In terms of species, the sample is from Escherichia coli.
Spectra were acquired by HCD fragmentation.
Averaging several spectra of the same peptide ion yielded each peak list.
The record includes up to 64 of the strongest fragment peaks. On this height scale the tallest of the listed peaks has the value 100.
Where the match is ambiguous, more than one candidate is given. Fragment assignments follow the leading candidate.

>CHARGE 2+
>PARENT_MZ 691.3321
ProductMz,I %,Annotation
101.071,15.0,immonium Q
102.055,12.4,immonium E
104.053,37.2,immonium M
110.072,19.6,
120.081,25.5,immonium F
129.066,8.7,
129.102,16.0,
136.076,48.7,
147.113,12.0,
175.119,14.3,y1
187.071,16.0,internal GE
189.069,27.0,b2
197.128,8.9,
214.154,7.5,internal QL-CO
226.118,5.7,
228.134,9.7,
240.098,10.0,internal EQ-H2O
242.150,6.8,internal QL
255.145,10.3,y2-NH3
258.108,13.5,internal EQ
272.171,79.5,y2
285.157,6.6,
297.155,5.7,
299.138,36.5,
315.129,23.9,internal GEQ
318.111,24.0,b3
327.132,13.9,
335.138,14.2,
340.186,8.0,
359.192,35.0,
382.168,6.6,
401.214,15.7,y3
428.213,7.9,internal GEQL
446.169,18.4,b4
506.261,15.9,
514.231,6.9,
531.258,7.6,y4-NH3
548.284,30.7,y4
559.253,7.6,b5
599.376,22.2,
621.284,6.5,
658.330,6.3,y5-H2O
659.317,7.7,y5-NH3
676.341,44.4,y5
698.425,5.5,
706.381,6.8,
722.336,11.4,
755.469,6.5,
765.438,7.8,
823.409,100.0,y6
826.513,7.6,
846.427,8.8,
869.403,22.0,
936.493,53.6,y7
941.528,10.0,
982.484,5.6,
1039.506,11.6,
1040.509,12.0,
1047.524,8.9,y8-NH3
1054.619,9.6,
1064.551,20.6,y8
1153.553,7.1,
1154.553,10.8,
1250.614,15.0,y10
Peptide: MGEQLFQFEPR 0.99
Order taken from the database: none